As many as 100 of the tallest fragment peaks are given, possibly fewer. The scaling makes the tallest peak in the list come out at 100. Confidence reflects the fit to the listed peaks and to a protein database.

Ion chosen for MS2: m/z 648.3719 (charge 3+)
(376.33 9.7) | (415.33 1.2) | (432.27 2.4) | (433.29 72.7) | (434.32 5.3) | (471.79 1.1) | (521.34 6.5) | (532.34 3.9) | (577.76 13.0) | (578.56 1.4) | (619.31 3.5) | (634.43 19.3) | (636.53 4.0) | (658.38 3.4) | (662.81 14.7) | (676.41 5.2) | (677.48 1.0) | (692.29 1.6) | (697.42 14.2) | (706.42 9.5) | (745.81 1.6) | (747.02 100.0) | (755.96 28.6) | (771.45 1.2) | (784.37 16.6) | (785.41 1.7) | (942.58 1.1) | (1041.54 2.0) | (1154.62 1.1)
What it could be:
1. [+229.1629]-NPADWEVLLGSVGK[+229.1629] (0.99)
Molecular formula: C83[13C]8H145N19[15N]2O25 | Monoisotopic mass: 1942.0930 Da | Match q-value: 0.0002 | From protein: Narbonolide/10-deoxymethynolide synthase PikA1 (PAPYR_8948, A0ABQ8U9J5) | Neutral mass: 1942.094 Da
Marked peaks:
ion	m/z
y1	376.33
y2	433.29
y3	532.34
y4	619.31
y5	676.41
b7	1041.54
b7++	521.34
b8	1154.62
b8++	577.76
b9++	634.43
b10++	662.81
b11++	706.42
b12++	755.96
b13++	784.37
y5-H2O	658.38
b11-H2O++	697.42
b12-H2O++	747.02
y2 iso1	434.32
y5 iso1	677.48

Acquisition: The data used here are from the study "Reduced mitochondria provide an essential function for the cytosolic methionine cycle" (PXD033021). Species of origin: Paratrimastix pyriformis. The study maps the subcellular proteome of the free-living anaerobic flagellate Paratrimastix pyriformis, which has reduced mitochondria, using LOPIT. Differential centrifugation fractions were TMT-labelled, pooled into one multiplex and split into high-pH reversed-phase fractions, to assign proteins to organelles including those of one-carbon folate metabolism. Recorded for this sample: material: cells; tmt channels: differential centrifugation subcellular fractions (LOPIT). Protease: trypsin. The fragmentation method was CID, and the measurements were made on Orbitrap Fusion. MS2 resolution: low (0.5 m/z tolerance).